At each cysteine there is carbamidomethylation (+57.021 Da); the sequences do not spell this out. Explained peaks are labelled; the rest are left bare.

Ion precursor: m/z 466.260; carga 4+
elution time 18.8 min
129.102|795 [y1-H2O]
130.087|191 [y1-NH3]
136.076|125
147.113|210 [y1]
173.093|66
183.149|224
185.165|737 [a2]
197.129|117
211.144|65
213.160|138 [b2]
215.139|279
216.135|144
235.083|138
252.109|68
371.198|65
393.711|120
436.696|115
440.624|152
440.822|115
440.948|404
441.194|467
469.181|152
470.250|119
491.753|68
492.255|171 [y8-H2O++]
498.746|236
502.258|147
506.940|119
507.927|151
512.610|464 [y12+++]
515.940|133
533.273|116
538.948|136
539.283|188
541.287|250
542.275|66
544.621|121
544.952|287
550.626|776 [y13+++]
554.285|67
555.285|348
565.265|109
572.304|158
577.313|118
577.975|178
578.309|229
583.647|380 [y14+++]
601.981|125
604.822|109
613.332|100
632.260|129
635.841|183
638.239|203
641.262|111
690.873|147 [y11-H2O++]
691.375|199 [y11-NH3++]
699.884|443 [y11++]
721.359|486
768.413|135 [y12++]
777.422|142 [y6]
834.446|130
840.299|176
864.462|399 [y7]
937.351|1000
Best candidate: LVNHQRIHSTERPFK
Confidence in the match: 99%
Mods: none
Formula: C82H132N28O22
Calculated mass: 1861.0071 Da
Share of listed intensity explained: 37%
Protein: Zinc finger protein 445 (ZNF445, P59923)
Organism: Homo sapiens
Neutral mass: 1861.011 Da
Order taken from the database: Q5-H8, T10-F14

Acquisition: The biological material was derived from Homo sapiens. Conditions of this sample: strain: U2OS; treatment: hydroxyurea; time: 24 h; extract: His10-SUMO-2 conjugate purification (denaturing). Proteins were cut into peptides with trypsin. Which fragmentation method? HCD.